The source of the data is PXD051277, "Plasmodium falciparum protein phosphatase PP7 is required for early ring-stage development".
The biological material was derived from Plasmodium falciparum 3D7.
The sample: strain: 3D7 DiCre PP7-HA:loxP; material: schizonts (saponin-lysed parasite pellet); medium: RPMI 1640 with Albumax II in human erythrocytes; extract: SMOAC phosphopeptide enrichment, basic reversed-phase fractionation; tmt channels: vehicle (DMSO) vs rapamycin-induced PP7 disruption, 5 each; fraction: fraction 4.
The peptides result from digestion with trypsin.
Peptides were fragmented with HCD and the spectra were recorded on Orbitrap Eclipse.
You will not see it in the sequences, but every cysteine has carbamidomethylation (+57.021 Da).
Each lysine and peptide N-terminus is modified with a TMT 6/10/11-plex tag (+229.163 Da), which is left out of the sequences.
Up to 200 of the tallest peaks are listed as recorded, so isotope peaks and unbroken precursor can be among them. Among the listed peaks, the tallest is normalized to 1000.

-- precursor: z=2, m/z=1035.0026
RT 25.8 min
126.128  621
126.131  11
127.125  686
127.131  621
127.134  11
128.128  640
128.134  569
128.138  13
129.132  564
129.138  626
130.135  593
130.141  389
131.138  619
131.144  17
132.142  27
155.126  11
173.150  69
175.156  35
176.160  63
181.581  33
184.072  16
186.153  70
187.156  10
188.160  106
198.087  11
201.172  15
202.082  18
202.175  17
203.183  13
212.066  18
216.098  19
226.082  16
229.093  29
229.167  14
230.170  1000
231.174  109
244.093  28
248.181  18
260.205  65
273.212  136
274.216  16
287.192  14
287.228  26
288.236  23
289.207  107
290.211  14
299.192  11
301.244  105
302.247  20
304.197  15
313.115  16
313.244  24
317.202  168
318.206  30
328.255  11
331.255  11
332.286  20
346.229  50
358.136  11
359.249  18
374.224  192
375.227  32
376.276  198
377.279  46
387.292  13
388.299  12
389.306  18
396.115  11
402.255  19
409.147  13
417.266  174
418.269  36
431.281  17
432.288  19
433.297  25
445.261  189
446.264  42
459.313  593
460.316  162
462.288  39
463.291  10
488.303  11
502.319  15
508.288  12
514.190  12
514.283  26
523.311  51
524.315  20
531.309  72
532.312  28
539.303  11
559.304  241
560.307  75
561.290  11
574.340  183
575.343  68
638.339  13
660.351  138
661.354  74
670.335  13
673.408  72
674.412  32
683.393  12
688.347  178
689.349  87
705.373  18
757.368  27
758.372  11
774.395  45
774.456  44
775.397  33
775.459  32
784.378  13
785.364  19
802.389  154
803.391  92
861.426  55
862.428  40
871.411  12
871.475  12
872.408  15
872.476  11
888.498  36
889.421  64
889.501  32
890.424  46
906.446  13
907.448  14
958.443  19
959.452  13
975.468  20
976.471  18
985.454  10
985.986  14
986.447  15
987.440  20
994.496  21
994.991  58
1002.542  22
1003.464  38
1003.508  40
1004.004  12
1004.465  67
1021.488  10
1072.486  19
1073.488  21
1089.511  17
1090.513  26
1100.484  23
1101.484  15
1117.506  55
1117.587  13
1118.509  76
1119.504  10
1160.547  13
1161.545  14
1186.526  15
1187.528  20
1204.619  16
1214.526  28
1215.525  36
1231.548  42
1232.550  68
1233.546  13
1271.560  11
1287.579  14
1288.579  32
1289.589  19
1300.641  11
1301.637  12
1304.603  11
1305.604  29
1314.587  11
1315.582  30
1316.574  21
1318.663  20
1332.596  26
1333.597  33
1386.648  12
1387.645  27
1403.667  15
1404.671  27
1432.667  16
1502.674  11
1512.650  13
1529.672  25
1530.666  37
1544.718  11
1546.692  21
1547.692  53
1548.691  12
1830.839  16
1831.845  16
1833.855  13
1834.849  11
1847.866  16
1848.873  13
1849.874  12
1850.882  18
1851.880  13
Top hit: SGANENSNNNTVDM[Oxidation]K (high, 99%)
Elemental formula: C76[13C]8H139N23[15N]2O33S
Calculated mass: 2067.9897 Da
Bond coverage: 14 of 14
Protein match: 26S proteasome regulatory subunit RPN2, putative (PF3D7_1466300, Q8IKH3)
Precursor neutral mass: 2067.991 Da
Order taken from the database: none
Peak identities: reporter ion at 126.128, reporter ion at 126.131, reporter ion at 127.125, reporter ion at 127.131, reporter ion at 127.134, reporter ion at 128.128, reporter ion at 128.134, reporter ion at 128.138, reporter ion at 129.132, reporter ion at 129.138, reporter ion at 130.135, reporter ion at 130.141, reporter ion at 131.138, reporter ion at 131.144, reporter ion M+1 at 132.142, tag ion at 230.170, tag ion M+1 at 231.174, a1 at 289.207, a1 M+1 at 290.211, b1 at 317.202, b1 M+1 at 318.206, a2 at 346.229, NEN internal at 358.136, y1-NH3 at 359.249, b2 at 374.224, b2 M+1 at 375.227, y1 at 376.276, y1 M+1 at 377.279, a3 at 417.266, a3 M+1 at 418.269, b3 at 445.261, b3 M+1 at 446.264, y2-CH4SO at 459.313, y2-CH4SO M+1 at 460.316, y2 at 523.311, y2 M+1 at 524.315, a4 at 531.309, a4 M+1 at 532.312, b4 at 559.304, b4 M+1 at 560.307, y3-CH4SO at 574.340, y3-CH4SO M+1 at 575.343, y3 at 638.339, a5 at 660.351, a5 M+1 at 661.354, b5-H2O at 670.335, y4-CH4SO at 673.408, y4-CH4SO M+1 at 674.412, b5 at 688.347, b5 M+1 at 689.349, a6 at 774.395, y5-CH4SO at 774.456, a6 M+1 at 775.397, y5-CH4SO M+1 at 775.459, b6-H2O at 784.378, b6-NH3 at 785.364, b6 at 802.389, b6 M+1 at 803.391, a7 at 861.426, a7 M+1 at 862.428, b7-H2O at 871.411, y6-CH4SO at 888.498, b7 at 889.421, y6-CH4SO M+1 at 889.501, b7 M+1 at 890.424, a8 at 975.468, a8 M+1 at 976.471, b8-H2O at 985.454, b8-NH3 at 986.447, y7-CH4SO at 1002.542, b8 at 1003.464, a9 at 1089.511, b9-NH3 at 1100.484, b9-NH3 M+1 at 1101.484, b9 at 1117.506, b9 M+1 at 1118.509, b9 M+2 at 1119.504, b10-NH3 at 1214.526, b10-NH3 M+1 at 1215.525, b10 at 1231.548, a11 at 1304.603, b11-H2O at 1314.587, b11-NH3 at 1315.582, b11-NH3 M+1 at 1316.574, b11 at 1332.596, b11 M+1 at 1333.597, b13-NH3 at 1529.672, b13-NH3 M+1 at 1530.666, b13 at 1546.692